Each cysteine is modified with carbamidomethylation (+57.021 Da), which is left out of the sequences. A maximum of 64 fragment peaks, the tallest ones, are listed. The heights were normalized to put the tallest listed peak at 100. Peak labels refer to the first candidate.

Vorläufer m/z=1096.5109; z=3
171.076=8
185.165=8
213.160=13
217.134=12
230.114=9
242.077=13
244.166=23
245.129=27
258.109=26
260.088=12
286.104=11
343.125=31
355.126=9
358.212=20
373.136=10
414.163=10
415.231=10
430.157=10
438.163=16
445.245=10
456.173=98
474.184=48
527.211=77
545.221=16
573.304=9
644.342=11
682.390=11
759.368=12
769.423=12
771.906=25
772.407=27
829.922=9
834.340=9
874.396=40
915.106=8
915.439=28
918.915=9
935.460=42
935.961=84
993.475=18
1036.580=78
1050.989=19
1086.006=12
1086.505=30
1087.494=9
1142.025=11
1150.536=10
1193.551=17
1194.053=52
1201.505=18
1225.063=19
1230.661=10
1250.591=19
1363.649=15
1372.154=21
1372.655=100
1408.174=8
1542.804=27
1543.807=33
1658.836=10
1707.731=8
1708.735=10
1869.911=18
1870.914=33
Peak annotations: 244.166 (y2); 358.212 (y3); 415.231 (y4); 682.390 (y7); 769.423 (y8); 1036.580 (y11); 1230.661 (y13); 1542.804 (y17); 771.906 (y17^2); 1869.911 (y20); 935.460 (y20^2); 1086.006 (y23^2); 1193.551 (y25^2); 1372.154 (y28^2); 171.076 (b2); 258.109 (b3); 373.136 (b4); 474.184 (b5); 545.221 (b6); 1363.649 (y28-NH3^2); 355.126 (b4-H2O); 456.173 (b5-H2O); 527.211 (b6-H2O); 230.114 (a3); 217.134 (internal PF-CO); 242.077 (internal GSD-H2O); 245.129 (internal PF); 260.088 (internal GSD); 430.157 (internal QADD); 445.245 (internal PFLS); 573.304 (internal PFLSQ); 644.342 (internal PFLSQA); 772.407 (y17^2 isotope); 935.961 (y20^2 isotope); 1086.505 (y23^2 isotope); 1543.807 (y17 isotope); 1870.914 (y20 isotope)
Putative IDs:
* (ac)-AGSDTAPFLSQADDPDDGPASGHPGLSGPLGNPK - strong
Theoretical neutral mass: 3286.5014 Da
Precursor error: +2.9 ppm
Explained intensity: 65%
Cleavages seen: 16 of 33
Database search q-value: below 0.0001
Precursor neutral mass: 3286.511 Da
Residues whose order the peaks leave open: A1-G2, P7-L9, S10-Q11, A12-D14, P15-D17, G18-S21, G22-H23, P24-L26, G28-L30, P33-K34

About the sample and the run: The sample originates from Cricetulus griseus. The sample: strain: CHO-K1GS (non-antibody producing); material: cell pellet; medium: CD FortiCHO with 4 mM L-glutamine; treatment: cycloheximide before harvest; dose: 100 µg/ml for 5 min; time: 96 h (exponential phase). enzyme=trypsin. Tandem mass spectra were obtained on Orbitrap Eclipse by means of HCD fragmentation.